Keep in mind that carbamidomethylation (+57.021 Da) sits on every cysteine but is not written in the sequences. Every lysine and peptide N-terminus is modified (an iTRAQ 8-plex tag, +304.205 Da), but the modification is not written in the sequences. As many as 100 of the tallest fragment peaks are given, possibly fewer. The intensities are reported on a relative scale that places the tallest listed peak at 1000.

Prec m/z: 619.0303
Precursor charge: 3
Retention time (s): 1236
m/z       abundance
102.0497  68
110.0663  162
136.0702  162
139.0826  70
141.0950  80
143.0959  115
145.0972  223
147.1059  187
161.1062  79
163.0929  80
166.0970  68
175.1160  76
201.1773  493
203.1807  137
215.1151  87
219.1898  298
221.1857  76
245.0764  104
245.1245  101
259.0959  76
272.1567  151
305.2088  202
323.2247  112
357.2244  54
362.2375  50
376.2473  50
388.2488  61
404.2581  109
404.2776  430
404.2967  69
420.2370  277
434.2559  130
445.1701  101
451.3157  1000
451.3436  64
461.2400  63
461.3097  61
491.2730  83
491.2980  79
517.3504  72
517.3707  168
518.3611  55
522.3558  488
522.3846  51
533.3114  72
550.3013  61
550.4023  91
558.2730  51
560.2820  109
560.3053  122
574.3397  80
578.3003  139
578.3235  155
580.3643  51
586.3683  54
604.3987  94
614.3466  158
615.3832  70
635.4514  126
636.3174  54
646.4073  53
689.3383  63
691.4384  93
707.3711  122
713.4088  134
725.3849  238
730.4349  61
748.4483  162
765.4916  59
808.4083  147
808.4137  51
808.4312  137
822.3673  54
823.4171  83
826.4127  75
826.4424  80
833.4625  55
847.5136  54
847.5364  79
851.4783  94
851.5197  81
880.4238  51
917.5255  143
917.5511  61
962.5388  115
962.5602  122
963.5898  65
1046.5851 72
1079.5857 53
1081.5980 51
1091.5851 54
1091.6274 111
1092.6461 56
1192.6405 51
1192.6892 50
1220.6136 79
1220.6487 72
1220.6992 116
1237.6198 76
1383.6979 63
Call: VISSGVDEELAK, confident, 99%
Mods: only the fixed ones; Calculated mass: 1854.0560 Da; Matched intensity: 25%; Backbone bonds with an ion: 11 of 11; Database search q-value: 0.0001; Residues whose order the peaks leave open: none
Identified fragments:
y1: 451.3157
y2: 522.3558
b1: 404.2776
b2: 517.3707
b5: 748.4483
y3: 635.4514
b7: 962.5388
b3: 604.3987
b4: 691.4384
b9: 1220.6487
b5-H2O: 730.4349
b6: 847.5136
b8: 1091.5851
a9: 1192.6405

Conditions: Species sampled: Arachis hypogaea. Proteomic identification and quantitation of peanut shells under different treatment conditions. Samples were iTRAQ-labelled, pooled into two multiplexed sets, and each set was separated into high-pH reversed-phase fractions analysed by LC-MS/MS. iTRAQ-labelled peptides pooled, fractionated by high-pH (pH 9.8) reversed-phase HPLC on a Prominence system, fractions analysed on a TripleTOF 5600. The sample: run type: fraction series; material: shell; extract: high-pH reversed-phase peptide fraction; itraq channels: mixed treatment conditions. Cleavage enzyme: trypsin. The peptides were measured on TripleTOF 5600.